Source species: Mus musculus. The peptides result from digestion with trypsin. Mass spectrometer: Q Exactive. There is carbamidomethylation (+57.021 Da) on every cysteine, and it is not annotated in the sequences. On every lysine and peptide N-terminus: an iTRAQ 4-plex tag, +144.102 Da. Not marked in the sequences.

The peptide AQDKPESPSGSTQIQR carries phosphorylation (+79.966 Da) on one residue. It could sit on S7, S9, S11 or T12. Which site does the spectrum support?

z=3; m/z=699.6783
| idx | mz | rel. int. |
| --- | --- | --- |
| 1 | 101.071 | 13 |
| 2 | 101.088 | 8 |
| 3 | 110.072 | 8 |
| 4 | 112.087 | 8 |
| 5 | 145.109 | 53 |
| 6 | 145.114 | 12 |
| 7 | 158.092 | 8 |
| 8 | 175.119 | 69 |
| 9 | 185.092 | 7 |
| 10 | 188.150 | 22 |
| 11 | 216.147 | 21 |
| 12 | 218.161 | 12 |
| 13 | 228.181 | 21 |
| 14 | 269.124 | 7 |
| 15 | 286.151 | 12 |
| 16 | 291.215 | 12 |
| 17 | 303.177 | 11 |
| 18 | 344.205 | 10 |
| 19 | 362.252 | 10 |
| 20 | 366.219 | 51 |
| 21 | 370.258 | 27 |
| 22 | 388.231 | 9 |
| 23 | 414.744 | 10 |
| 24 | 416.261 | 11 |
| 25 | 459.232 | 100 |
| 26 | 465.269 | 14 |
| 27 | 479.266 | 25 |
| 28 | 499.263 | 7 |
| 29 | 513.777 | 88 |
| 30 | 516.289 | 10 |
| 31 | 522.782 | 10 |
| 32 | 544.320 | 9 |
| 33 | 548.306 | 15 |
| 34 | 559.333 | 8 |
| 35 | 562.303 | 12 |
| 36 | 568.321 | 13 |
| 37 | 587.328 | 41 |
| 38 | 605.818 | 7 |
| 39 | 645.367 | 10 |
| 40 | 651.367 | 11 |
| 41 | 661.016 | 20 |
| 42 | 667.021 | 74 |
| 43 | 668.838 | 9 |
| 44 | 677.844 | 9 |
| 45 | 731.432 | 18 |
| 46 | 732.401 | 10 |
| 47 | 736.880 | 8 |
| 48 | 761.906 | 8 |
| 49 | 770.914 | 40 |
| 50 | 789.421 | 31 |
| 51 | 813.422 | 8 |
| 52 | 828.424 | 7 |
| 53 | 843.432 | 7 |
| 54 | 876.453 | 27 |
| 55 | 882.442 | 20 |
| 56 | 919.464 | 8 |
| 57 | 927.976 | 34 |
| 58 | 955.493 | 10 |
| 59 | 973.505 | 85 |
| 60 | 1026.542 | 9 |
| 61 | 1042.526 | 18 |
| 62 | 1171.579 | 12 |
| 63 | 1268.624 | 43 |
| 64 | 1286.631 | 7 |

A fit to y8 at 876.453 and y9 at 973.505 is obtained with S7 and not with S9. A fit to y7 at 789.421, y8 at 876.453 and y9 at 973.505 is obtained with S7 and not with S11. Compatible with y7 at 789.421, y8 at 876.453 and y9 at 973.505: S7. Not compatible: T12. The site is S7, and the peptide is written AQDKPES[Phospho]PSGSTQIQR.

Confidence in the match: 99%
Ion assignments: 175.119 = y1 | 303.177 = y2 | 416.261 = y3 | 544.320 = y4 | 645.367 = y5 | 732.401 = y6 | 789.421 = y7 | 876.453 = y8 | 973.505 = y9 | 216.147 = b1 | 344.205 = b2 | 459.232 = b3 | 731.432 = b4 | 366.219 = b4++ | 414.744 = b5++ | 479.266 = b6++ | 158.092 = y1-NH3 | 286.151 = y2-NH3 | 955.493 = y9-H2O | 1042.526 = y10-H3PO4 | 1171.579 = y11-H3PO4 | 1268.624 = y12-H3PO4 | 770.914 = y13-H3PO4++ | 828.424 = y14-H3PO4++ | 1026.542 = b7-H3PO4 | 513.777 = b7-H3PO4++ | 562.303 = b8-H3PO4++ | 605.818 = b9-H3PO4++ | 677.844 = b11-H3PO4++ | 188.150 = a1 | 667.021 = precursor-H3PO4+++ | 185.092 = internal PS | 370.258 = internal KP | 388.231 = internal DK | 516.289 = internal QDK | 101.071 = imm Q | 112.087 = imm R-NH3 | 145.109 = whole tag